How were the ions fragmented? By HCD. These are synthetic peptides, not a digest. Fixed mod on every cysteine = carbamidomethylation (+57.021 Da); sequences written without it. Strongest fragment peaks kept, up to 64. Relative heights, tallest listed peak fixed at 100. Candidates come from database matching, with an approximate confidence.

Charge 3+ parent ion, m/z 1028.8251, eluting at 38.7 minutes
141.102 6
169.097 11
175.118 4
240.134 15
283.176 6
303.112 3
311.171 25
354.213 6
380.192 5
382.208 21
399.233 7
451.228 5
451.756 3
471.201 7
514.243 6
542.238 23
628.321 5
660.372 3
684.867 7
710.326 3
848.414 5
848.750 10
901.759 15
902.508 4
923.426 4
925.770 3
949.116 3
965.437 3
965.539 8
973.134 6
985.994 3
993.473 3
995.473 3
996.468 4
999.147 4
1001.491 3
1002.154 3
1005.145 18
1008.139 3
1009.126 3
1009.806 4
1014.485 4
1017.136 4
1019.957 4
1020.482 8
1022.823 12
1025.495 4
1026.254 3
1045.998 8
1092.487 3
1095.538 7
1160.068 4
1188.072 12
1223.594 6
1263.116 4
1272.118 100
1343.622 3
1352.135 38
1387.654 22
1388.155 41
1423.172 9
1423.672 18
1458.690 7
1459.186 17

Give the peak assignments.
175.118 (y1), 660.372 (y5), 902.508 (y7), 451.756 (y7(2+)), 628.321 (y10(2+)), 684.867 (y11(2+)), 1045.998 (y17(2+)), 1095.538 (y18(2+)), 1188.072 (y20(2+)), 1223.594 (y21(2+)), 1272.118 (y22(2+)), 1352.135 (y23(2+)), 1387.654 (y24(2+)), 1423.172 (y25(2+)), 949.116 (y25(3+)), 1458.690 (y26(2+)), 1005.145 (y27(3+)), 169.097 (b2), 240.134 (b3), 311.171 (b4), 382.208 (b5), 542.238 (b6), 710.326 (b8), 1263.116 (y22-18(2+)), 1343.622 (y23-17(2+)), 141.102 (a2), 283.176 (a4), 354.213 (a5), 514.243 (a6), 1022.823 (parent-18(3+)), 303.112 (int. AAC), 471.201 (int. PAAAC), 1388.155 (y24(2+) M+1), 1423.672 (y25(2+) M+1), 1459.186 (y26(2+) M+1)

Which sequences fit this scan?
APAAACPAGQVFVNCSDLHTDLELSRER
Confidence in the match: 98%
Next best: -